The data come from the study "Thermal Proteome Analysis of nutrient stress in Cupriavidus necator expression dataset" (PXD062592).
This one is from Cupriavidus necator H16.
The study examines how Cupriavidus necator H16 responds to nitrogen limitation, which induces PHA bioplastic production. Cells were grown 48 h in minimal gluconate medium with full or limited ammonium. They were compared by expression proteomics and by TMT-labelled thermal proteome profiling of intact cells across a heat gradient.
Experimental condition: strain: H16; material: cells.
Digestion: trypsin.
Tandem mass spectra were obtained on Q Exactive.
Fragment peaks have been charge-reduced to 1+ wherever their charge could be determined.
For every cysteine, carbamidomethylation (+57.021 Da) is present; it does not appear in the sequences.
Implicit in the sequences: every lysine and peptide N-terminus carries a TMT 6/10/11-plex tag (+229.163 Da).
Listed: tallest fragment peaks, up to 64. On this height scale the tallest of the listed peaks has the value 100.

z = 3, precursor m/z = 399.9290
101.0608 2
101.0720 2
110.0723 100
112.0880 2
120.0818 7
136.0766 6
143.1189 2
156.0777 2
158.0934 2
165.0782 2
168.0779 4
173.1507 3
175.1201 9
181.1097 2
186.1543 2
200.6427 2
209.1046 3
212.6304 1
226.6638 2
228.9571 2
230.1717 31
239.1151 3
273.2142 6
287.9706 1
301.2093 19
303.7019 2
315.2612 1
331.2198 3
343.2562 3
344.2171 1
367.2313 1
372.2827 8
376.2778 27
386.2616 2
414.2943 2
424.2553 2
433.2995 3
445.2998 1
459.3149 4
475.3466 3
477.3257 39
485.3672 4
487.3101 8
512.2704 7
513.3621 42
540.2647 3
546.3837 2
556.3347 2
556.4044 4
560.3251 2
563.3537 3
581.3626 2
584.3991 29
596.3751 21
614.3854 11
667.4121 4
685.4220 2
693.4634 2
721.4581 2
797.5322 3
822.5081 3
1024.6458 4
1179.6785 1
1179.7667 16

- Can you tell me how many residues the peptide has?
  Length: 7 residues.

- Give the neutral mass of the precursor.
  1196.765 Da. Working: subtract the proton mass 1.00728 from the m/z, then multiply by 3.

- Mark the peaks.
  376.28,y1 +K
477.33,y2 +T
614.39,y3 +H
685.42,y4 +A
301.21,b1 +A
513.36,b3 +VL
584.40,b4 +A
721.46,b5 +H
822.51,b6 +T
459.31,y2-H2O
596.38,y3-H2O
667.41,y4-H2O
273.21,a1
372.28,a2
485.37,a3
556.40,a4
693.46,a5
181.11,internal AH-CO
209.10,internal AH
239.12,internal HT
110.07,Imm-H
230.17,tag ion

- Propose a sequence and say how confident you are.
  AVLAHTK, 0.98

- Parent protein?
  Ribonuclease R (vacB, Q0K976), residues 619 to 625; it is shared, with other genes numbering 1.

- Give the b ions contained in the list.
  b1, b3, b4, b5 and b6.